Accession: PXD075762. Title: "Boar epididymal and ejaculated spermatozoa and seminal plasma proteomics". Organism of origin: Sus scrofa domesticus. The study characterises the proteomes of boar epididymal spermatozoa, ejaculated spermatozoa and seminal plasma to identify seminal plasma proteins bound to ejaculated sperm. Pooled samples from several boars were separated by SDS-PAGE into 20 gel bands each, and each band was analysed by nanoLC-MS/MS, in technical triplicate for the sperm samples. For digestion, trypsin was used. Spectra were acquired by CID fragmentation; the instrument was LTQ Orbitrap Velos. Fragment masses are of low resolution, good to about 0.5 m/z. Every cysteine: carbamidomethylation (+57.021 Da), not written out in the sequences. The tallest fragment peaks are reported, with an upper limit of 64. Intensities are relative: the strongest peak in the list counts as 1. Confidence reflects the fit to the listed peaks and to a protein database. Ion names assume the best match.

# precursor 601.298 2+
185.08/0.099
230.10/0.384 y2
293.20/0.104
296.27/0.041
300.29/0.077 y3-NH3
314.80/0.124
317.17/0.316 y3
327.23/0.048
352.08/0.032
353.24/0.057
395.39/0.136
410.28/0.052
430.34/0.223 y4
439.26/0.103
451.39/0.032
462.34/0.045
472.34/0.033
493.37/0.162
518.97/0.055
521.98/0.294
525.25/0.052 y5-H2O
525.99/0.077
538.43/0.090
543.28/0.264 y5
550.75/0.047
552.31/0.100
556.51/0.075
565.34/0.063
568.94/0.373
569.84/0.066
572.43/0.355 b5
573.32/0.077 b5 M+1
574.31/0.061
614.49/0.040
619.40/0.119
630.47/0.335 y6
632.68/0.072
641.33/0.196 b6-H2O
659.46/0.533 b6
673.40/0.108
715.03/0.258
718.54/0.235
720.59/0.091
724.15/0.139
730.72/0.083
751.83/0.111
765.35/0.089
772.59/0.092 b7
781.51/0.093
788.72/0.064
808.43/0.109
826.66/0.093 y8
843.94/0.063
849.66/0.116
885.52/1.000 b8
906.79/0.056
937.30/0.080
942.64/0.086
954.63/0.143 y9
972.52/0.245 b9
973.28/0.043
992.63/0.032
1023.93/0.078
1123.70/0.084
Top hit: CSQPVSILSPN
ID confidence: 0.99
Lower-ranked matches: -
Explained intensity: 49%; Backbone bonds with an ion: 7 of 10; Precursor neutral mass: 1200.581 Da